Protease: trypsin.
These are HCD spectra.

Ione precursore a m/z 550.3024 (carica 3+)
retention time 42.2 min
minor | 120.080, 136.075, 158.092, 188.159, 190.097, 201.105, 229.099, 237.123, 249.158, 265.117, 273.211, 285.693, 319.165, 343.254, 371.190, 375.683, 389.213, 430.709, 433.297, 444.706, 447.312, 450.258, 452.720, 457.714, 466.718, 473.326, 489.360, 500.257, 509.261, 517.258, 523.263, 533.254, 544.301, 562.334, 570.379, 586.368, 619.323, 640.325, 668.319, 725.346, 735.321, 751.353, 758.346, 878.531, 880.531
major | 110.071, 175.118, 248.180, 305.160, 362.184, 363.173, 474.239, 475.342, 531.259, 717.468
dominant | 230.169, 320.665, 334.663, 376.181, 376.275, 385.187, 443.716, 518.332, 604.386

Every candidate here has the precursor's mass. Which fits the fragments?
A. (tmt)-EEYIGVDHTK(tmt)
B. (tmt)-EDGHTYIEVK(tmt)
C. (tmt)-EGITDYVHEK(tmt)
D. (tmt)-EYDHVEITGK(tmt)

Best fit: B
The counts of b and y ions that match are 1 for A, 12 for B, 1 for C and 2 for D.

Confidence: 99%
Marked peaks: 110.07 [immonium H]; 136.08 [immonium Y]; 230.17 [cleaved tag]; 237.12 [internal TY-CO]; 265.12 [internal TY]; 334.66 [b4 2+]; 376.18 [b5-H2O 2+]; 376.28 [y1]; 385.19 [b5 2+]; 457.71 [b6-H2O 2+]; 466.72 [b6 2+]; 474.24 [b2]; 475.34 [y2]; 523.26 [b7 2+]; 531.26 [b3]; 544.30 [parent-H2O 3+]; 604.39 [y3]; 640.33 [a4]; 668.32 [b4]; 717.47 [y4]; 751.35 [b5-H2O]; 880.53 [y5]